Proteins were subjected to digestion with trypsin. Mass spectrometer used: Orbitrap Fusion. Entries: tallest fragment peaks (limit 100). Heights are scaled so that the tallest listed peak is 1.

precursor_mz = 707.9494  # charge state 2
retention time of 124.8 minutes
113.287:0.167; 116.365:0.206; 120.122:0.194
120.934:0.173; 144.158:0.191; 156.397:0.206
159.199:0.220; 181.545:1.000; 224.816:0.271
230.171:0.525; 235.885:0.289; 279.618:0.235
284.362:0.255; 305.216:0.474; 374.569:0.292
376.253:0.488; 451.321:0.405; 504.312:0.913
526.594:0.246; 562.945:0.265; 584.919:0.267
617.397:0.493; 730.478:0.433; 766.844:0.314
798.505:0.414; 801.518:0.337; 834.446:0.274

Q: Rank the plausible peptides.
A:
1. [+304.2071]-AQILAYK[+304.2071] 99%

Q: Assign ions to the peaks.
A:
whole tag: 305.216
b1: 376.253
y1: 451.321
b2: 504.312
b3: 617.397
b4: 730.478
y4: 798.505
b5: 801.518

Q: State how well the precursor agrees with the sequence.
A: The theoretical value, m/z 707.9493, yields a relative error of +0.1 ppm.

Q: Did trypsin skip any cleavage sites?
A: None were missed.

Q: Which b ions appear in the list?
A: b1, b2, b3, b4 and b5.